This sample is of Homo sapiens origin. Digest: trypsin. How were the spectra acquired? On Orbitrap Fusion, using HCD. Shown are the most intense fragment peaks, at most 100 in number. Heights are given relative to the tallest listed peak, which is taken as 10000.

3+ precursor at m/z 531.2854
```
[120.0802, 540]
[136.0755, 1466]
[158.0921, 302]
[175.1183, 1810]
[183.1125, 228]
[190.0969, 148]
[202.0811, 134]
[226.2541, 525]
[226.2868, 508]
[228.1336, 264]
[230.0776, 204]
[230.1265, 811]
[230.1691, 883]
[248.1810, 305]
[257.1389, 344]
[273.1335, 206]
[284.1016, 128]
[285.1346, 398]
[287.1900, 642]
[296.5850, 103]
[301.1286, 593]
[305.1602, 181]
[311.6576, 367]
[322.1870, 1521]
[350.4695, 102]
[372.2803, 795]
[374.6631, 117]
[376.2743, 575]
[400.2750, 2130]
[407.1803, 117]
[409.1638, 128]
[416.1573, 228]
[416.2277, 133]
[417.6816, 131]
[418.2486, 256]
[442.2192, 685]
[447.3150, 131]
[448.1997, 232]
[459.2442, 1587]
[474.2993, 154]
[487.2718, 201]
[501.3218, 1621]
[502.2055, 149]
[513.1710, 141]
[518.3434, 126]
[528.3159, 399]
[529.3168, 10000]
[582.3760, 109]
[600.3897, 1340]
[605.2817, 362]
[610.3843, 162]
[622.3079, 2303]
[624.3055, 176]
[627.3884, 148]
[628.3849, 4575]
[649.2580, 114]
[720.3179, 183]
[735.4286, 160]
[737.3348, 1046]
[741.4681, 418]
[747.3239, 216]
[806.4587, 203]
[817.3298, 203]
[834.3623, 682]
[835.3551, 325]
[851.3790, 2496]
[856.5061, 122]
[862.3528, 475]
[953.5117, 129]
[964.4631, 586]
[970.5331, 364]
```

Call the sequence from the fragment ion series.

The precursor at m/z 531.2854 with charge 3+ has a neutral mass of 1590.834 Da.

The y-ion series, read from the C-terminus, with a start of 19.018 (water plus a proton):
y1 175.1183: +156.1005 = R
y2 322.1870: +147.0687 = F
y3 459.2442: +137.0572 = H
y4 622.3079: +163.0637 = Y
y5 737.3348: +115.0269 = D
y6 851.3790: +114.0442 = N
y7 964.4631: +113.0841 = L/I
The last y ion falls 627.38 short of MH+, which corresponds to a gap, not read here

With a proton (1.007) as the starting point, the b ladder from the N-terminus reads:
b1 287.1900: +286.1827 = G with the terminal +229.16
b2 400.2750: +113.0850 = L/I
b3 529.3168: +129.0418 = E
b4 628.3849: +99.0681 = V
b5 741.4681: +113.0832 = L/I
b7 970.5331: +229.0650 = possibly D + N

The peptide comes out as [TMT6plex]-GLEVINDYHFR, calculated mass 1590.836 Da. Telling L from I takes more than these masses.

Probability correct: 99%
Fragment ions: b3 = 529.3168 | b4 = 628.3849 | y6 = 851.3790 | y4 = 622.3079 | b2 = 400.2750 | y1 = 175.1183 | a3 = 501.3218 | y3 = 459.2442 | y2 = 322.1870 | imm Y = 136.0755 | a4 = 600.3897 | y5 = 737.3348 | intact tag = 230.1691 | y3 2+ = 230.1265 | a2 = 372.2803 | y3-NH3 = 442.2192 | b1 = 287.1900 | int. YH = 301.1286 | y7 = 964.4631 | imm F = 120.0802 | b5 = 741.4681 | int. HF = 285.1346 | y4 2+ = 311.6576 | b7 = 970.5331 | y4-NH3 = 605.2817 | int. HF-CO = 257.1389 | y1-NH3 = 158.0921 | int. IN = 228.1336 | int. YHF = 448.1997 | int. DYH = 416.1573 | int. YH-CO = 273.1335 | int. ND = 230.0776 | y2-NH3 = 305.1602 | int. ND-CO = 202.0811 | y6-NH3 2+ = 417.6816 | b7-NH3 = 953.5117